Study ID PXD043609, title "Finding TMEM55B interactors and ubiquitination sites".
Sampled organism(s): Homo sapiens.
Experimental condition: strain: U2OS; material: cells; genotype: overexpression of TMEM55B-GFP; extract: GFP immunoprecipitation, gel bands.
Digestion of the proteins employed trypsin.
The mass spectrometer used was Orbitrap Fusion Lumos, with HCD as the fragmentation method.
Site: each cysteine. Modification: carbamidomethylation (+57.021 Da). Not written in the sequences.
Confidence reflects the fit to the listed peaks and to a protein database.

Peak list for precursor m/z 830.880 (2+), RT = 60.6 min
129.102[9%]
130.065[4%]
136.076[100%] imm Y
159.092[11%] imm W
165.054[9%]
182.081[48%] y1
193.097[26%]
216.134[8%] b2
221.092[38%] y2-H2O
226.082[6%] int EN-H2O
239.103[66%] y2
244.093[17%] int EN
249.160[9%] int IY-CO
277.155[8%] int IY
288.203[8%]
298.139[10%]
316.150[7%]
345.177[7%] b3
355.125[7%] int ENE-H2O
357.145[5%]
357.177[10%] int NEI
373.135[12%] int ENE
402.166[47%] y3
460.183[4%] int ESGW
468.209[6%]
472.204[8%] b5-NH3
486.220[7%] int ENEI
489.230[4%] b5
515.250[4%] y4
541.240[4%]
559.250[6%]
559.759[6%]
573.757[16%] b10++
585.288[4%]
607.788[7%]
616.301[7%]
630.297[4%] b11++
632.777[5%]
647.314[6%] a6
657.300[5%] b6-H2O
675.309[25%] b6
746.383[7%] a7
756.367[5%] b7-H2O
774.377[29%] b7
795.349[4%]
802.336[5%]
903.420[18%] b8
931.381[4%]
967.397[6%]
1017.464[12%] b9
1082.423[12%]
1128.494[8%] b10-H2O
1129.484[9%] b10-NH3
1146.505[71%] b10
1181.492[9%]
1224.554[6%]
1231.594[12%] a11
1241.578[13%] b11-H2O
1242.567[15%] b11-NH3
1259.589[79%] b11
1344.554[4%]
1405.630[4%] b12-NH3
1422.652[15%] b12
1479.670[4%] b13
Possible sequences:
- SKESGWVENEIYGY	very high
Intensity explained: 82% | Backbone bonds with an ion: 11 of 13 | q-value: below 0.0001 | From protein: Layilin (LAYN, Q6UX15) | Protein positions: 369-382 | Order not shown by the fragments: S1-K2, S4-G5